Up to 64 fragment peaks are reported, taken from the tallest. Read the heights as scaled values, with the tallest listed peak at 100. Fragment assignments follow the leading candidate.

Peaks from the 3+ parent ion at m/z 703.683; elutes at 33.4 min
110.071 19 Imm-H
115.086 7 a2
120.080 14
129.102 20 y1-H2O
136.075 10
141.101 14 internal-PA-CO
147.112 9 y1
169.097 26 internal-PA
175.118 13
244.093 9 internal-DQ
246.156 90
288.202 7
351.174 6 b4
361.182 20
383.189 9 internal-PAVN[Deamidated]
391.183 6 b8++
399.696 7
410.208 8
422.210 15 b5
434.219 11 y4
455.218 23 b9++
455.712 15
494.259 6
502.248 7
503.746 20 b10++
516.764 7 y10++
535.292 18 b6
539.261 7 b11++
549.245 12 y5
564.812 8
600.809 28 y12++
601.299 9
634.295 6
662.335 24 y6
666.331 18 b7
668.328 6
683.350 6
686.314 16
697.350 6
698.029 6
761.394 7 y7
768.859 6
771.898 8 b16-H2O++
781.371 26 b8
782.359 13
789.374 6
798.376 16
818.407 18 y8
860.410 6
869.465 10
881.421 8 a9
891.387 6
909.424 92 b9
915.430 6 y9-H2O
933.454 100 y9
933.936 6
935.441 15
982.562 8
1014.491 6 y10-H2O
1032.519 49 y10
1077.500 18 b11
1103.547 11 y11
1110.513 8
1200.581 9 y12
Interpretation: AAAHALMDQPAVN[Deamidated]GVIDDATK
Conf.: almost certain, 99%
Modified residues: deamidation on N13
Elemental formula: C89H145N25O32S
Calculated mass: 2108.0208 Da
Explained intensity: 65%
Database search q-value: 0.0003
Neutral mass: 2108.027 Da

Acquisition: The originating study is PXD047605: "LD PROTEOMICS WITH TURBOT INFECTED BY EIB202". Material from Scophthalmus maximus was analysed. Sample conditions: material: liver lipid droplets; time: 48 hours post-injection; treatment: PBS injection (control). Cleavage enzyme: trypsin. Peptides were fragmented with HCD and the spectra were recorded on Q Exactive HF.